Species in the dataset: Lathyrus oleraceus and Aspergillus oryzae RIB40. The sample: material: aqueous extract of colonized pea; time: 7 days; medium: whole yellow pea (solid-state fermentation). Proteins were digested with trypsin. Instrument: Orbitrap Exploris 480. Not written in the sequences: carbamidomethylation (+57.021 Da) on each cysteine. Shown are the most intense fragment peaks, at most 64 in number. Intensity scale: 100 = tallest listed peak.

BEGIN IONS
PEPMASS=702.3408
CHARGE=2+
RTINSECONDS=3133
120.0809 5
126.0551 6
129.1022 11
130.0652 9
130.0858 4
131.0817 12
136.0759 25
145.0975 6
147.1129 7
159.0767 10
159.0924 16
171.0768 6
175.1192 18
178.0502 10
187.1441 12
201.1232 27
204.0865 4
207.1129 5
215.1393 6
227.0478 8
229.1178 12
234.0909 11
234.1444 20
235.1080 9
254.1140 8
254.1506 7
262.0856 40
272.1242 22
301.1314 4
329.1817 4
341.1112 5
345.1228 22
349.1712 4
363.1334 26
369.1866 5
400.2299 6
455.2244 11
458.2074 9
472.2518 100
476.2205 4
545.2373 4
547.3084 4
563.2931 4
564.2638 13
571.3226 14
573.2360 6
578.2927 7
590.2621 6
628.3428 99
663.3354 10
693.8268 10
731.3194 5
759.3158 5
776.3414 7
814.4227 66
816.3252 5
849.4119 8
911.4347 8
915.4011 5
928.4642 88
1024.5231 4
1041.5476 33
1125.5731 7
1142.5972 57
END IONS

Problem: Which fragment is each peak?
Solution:
  175.1192 y1 +R
  472.2518 y4 +PAE
  571.3226 y5 +V
  628.3428 y6 +G
  814.4227 y7 +W
  928.4642 y8 +N
  1041.5476 y9 +L
  1142.5972 y10 +T
  262.0856 b2 +TC
  363.1334 b3 +T
  476.2205 b4 +L
  590.2621 b5 +N
  776.3414 b6 +W
  455.2244 y4-NH3
  911.4347 y8-NH3
  1024.5231 y9-NH3
  1125.5731 y10-NH3
  563.2931 y10-NH3++
  345.1228 b3-H2O
  458.2074 b4-H2O
  573.2360 b5-NH3
  759.3158 b6-NH3
  915.4011 b8-NH3
  234.0909 a2
  693.8268 precursor-NH3++
  187.1441 TL-CO internal
  215.1393 TL internal
  254.1506 GVP internal
  301.1314 NW internal
  329.1817 TLN internal
  159.0924 immonium W

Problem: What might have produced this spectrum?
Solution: TCTLNWGVPAER
Probability correct: 99%